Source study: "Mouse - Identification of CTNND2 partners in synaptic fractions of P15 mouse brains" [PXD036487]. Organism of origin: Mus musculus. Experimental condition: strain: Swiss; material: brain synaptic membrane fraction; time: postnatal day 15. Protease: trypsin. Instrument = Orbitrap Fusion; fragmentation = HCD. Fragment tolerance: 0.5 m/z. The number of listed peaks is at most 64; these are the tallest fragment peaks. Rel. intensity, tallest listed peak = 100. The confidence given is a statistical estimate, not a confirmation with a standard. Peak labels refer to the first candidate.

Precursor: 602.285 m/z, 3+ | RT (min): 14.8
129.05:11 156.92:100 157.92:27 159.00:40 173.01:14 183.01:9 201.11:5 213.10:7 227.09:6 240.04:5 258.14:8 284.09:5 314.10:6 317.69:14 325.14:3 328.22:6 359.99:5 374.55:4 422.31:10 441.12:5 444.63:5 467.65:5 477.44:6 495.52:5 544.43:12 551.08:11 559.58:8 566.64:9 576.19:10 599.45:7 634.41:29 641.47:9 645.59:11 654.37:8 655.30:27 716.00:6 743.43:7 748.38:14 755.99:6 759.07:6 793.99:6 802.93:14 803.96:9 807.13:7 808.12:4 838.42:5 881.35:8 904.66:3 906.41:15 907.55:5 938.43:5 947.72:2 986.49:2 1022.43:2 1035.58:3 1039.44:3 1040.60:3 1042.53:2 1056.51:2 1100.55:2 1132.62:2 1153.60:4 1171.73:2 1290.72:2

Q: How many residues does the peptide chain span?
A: Residues: 16.

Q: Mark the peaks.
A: 634.41 y5, 655.30 b6-H2O, 906.41 y8, 173.01 a2, 748.38 y6, 802.93 y14 2+, 317.69 y5 2+, 129.05 y1-H2O, 422.31 y3, 183.01 b2-H2O, 566.64 y10 2+, 881.35 b8-H2O, 258.14 y2-NH3, 743.43 y13-H2O 2+, 793.99 y14-H2O 2+, 907.55 y8 isotope, 838.42 y15 2+, 938.43 b9-H2O, 201.11 b2, 284.09 b3-H2O, 1153.60 b11-H2O, 1039.44 b10-H2O, 1035.58 y9, 1040.60 b10-H2O isotope, 1132.62 y10, 1171.73 b11

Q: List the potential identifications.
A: EATSRQPEGTNPDFQK
Assignment confidence: 99%

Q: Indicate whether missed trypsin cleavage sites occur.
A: 1 found, after R5.

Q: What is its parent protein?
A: G protein-regulated inducer of neurite outgrowth 3 (Gprin3, Q8BWS5), residues 438 to 453.

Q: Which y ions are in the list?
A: y3, y5, y6, y8, y9, y10, y14 and y15.

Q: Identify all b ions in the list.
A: b2 and b11.